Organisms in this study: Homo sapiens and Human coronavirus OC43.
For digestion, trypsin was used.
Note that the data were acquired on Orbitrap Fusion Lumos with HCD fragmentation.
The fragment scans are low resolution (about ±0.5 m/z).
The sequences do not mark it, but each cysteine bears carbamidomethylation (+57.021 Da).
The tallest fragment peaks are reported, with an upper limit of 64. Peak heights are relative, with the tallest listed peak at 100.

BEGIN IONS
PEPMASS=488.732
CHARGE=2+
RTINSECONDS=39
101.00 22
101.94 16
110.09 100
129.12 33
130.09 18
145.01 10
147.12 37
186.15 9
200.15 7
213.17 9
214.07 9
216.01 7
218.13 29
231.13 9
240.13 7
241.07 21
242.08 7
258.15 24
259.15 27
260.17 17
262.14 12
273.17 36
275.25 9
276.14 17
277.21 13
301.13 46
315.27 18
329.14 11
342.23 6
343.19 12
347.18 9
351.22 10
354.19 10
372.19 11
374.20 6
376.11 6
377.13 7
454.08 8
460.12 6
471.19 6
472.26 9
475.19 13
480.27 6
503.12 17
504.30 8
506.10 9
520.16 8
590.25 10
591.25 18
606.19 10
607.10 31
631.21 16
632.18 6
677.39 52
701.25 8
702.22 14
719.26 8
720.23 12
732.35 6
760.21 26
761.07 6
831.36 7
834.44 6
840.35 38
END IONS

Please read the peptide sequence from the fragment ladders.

Converting the precursor at m/z 488.732 (2+) to neutral mass gives 975.449 Da.

y series, C-terminal end first, starting from the mass of water plus a proton (19.018):
y1 147.12: +128.10 = K/Q
y2 276.14: +129.02 = E
y3 377.13: +100.99 = T
y4 506.10: +128.97 = E
y6 719.26: +213.16 = a gap, perhaps G + R, or N + V
Spacing between the final y ion and MH+: 257.20 = a gap, perhaps A + W, or C(+57.02) + P, or E + K/Q, or R + T

The b series is read from the N-terminus and starts from a proton (1.007):
b2 258.15: +257.14 = a gap, perhaps A + W, or C(+57.02) + P, or E + K/Q, or R + T
b3 372.19: +114.04 = N
b4 471.19: +99.00 = V
b6 701.25: +230.06 = a gap, perhaps D + D, or E + T, or M + V
Difference between MH+ less water and the last b ion: 257.20 = a gap, perhaps A + W, or C(+57.02) + P, or E + K/Q, or R + T

From these steps alone: [257.14]NVETE(K/Q).

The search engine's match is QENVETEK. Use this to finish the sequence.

257.14: QE, 257.101 by calculation
Its calculated mass is 975.451 Da, and the precursor gives 975.449.

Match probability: 0.99
Fragment matches:
* 101.00 = a1
* 129.12 = y1-H2O
* 147.12 = y1
* 240.13 = b2-H2O
* 241.07 = b2-NH3
* 258.15 = b2
* 259.15 = y2-NH3
* 276.14 = y2
* 354.19 = b3-H2O
* 372.19 = b3
* 377.13 = y3
* 454.08 = b4-NH3
* 471.19 = b4
* 506.10 = y4
* 701.25 = b6
* 719.26 = y6
* 831.36 = y7-NH3